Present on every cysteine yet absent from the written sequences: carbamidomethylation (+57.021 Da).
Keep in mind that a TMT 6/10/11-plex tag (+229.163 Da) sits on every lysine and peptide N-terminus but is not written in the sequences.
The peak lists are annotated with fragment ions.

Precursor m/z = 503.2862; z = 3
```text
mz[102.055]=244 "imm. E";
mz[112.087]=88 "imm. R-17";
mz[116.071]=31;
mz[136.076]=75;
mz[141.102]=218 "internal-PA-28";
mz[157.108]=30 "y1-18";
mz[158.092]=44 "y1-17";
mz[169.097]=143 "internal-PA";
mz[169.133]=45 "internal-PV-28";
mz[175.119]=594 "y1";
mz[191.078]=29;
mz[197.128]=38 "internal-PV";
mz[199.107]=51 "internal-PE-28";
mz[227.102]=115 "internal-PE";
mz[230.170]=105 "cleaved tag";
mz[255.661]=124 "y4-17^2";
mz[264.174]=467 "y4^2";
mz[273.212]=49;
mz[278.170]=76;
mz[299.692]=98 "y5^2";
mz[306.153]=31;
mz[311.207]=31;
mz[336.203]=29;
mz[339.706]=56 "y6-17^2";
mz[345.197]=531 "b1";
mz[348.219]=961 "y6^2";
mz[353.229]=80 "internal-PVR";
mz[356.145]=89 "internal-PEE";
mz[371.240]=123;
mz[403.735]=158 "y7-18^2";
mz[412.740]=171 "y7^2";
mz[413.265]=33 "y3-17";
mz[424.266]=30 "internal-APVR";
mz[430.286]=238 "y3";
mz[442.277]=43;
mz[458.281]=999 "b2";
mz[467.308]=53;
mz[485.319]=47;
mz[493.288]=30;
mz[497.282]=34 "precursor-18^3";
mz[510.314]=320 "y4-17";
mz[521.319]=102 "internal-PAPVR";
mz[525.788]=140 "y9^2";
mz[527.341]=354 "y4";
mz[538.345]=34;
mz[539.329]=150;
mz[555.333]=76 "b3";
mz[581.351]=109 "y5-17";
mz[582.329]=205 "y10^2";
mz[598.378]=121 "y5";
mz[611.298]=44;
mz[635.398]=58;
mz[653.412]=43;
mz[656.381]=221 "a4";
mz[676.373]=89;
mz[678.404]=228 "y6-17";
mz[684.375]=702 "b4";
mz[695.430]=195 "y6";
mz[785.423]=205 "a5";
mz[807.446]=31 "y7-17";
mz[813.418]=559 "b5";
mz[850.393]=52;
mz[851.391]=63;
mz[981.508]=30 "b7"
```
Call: DLPEEPAPVRR
Reliability: 99%
Not ruled out: none
Monoisotopic mass: 1506.8357 Da
Precursor error: +0.7 ppm
Explained intensity: 89%
Bond coverage: 9 of 10
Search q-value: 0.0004
Protein match: Leucine-rich PPR motif-containing protein, mitochondrial (Lrpprc, Q5SGE0)
Residues: 67-77
Organism: Rattus norvegicus
Neutral mass: 1506.837 Da

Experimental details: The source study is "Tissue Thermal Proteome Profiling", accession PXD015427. Sample origin: Rattus norvegicus. enzyme=trypsin. Precursors were fragmented using HCD; instrument: Q Exactive.